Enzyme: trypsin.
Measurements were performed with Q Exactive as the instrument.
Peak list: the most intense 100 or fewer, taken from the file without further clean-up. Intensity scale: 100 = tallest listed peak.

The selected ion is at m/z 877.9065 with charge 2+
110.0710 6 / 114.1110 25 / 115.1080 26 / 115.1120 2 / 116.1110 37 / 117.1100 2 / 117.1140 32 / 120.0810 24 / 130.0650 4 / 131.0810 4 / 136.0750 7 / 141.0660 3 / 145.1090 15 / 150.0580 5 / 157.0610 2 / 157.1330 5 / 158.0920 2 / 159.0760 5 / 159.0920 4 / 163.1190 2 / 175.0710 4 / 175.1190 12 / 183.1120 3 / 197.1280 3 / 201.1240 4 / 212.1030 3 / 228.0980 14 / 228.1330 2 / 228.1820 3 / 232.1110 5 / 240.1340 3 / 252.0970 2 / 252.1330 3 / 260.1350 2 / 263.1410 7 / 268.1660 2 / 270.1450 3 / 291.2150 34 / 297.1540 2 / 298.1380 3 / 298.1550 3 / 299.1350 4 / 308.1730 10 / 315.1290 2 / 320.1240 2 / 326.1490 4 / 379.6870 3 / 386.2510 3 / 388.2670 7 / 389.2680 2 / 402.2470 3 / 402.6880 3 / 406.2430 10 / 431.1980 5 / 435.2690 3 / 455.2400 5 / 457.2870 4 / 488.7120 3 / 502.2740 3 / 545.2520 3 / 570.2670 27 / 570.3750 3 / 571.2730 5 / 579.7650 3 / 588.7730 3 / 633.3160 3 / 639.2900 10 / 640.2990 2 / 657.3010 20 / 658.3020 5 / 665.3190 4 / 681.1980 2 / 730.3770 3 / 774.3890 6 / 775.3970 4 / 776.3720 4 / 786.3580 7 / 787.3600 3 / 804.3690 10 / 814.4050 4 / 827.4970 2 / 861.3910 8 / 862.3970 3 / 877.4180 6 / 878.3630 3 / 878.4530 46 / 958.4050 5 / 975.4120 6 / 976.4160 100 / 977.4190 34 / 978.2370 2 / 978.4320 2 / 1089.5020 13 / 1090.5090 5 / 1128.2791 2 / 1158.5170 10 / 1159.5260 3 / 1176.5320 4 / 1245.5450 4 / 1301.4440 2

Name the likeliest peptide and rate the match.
{"[iTRAQ4plex]-YFDSFGDLSSASAIM": "99%"}

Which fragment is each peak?
  114.11 reporter ion
  115.11 reporter ion
  115.11 reporter ion
  116.11 reporter ion
  117.11 reporter ion
  117.11 reporter ion
  120.08 immonium F
  131.08 SA-CO internal
  136.08 immonium Y
  141.07 SA-H2O internal
  145.11 tag ion
  150.06 y1
  157.06 SS-H2O internal
  159.08 SA internal
  175.07 SS internal
  183.11 LS-H2O internal
  201.12 LS internal
  263.14 y2
  308.17 b1
  320.12 FGD internal
  455.24 b2
  570.27 b3
  571.27 b3 13C
  639.29 b4-H2O
  640.30 b4-H2O 13C
  657.30 b4
  658.30 b4 13C
  776.37 a5
  786.36 b5-H2O
  787.36 b5-H2O 13C
  804.37 b5
  861.39 b6
  862.40 b6 13C
  958.41 b7-H2O
  976.42 b7
  977.42 b7 13C
  1089.50 b8
  1090.51 b8 13C
  1158.52 b9-H2O
  1159.53 b9-H2O 13C
  1176.53 b9
  1245.55 b10-H2O

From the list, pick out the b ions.
b1, b2, b3, b4, b5, b6, b7, b8 and b9.